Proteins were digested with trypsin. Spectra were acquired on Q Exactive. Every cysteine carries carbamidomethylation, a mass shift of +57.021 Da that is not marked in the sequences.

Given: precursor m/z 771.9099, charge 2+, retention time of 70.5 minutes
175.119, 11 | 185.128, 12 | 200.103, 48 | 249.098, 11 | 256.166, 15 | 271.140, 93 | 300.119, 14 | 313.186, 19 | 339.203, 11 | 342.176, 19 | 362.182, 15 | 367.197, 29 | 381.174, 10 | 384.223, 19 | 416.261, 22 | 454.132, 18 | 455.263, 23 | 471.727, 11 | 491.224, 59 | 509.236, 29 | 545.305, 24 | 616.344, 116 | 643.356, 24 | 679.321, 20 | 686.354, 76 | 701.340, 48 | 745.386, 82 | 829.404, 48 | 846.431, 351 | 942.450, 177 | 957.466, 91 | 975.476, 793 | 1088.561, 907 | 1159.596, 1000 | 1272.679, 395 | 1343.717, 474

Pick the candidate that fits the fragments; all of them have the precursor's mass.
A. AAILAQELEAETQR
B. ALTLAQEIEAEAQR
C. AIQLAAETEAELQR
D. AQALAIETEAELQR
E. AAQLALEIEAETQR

AQALAIETEAELQR, labeled D. The b and y ion matches total 4 for A, 2 for B, 9 for C, 15 for D and 9 for E.

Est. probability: 0.99
Peak labels:
y1	175.119
int AL	185.128
b2	200.103
int ALA	256.166
b3	271.140
int QAL	313.186
b4-NH3	367.197
b4	384.223
y3	416.261
b5	455.263
y4	545.305
y5	616.344
y6	745.386
y7-NH3	829.404
y7	846.431
y8-H2O	957.466
y8	975.476
y9	1088.561
y10	1159.596
y11	1272.679
y12	1343.717